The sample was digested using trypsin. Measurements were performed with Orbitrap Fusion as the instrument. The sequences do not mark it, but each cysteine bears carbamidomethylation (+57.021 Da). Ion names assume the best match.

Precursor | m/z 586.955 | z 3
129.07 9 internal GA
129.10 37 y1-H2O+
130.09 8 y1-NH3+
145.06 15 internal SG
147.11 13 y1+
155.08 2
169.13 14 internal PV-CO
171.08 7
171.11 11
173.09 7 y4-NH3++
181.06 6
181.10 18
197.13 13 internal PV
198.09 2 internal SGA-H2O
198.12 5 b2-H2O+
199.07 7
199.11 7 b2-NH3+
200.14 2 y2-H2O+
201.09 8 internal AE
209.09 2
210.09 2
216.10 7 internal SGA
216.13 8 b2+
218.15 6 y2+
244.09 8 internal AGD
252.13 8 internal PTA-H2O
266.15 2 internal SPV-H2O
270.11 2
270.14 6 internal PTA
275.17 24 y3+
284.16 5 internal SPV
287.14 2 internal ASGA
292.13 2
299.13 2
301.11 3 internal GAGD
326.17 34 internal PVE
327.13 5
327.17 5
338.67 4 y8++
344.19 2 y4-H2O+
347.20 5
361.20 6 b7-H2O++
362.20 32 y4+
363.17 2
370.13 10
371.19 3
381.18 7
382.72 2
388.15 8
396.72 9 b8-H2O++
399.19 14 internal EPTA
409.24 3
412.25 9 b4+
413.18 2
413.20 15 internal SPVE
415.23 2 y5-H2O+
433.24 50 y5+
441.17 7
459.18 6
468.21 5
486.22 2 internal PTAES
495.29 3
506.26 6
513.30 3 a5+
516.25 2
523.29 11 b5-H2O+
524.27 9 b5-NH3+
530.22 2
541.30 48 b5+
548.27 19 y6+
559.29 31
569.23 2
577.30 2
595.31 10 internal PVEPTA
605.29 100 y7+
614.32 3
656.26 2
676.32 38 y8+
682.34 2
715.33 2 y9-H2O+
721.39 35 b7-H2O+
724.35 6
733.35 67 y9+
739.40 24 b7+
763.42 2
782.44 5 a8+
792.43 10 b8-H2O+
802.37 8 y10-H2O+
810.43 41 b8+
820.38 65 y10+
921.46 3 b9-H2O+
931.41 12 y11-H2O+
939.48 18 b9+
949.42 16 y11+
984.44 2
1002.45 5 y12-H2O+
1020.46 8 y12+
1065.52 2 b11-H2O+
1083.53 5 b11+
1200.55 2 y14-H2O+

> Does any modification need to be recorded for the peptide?
No, nothing to report.

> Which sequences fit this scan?
KSPVEPTAESGAGDASGAK [99%]

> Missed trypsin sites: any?
The missed-cleavage count is 1, with no cut after K1.

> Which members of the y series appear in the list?
y1, y2, y3, y4, y5, y6, y7, y8, y9, y10, y11 and y12.

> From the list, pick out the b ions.
b2, b4, b5, b7, b8, b9 and b11.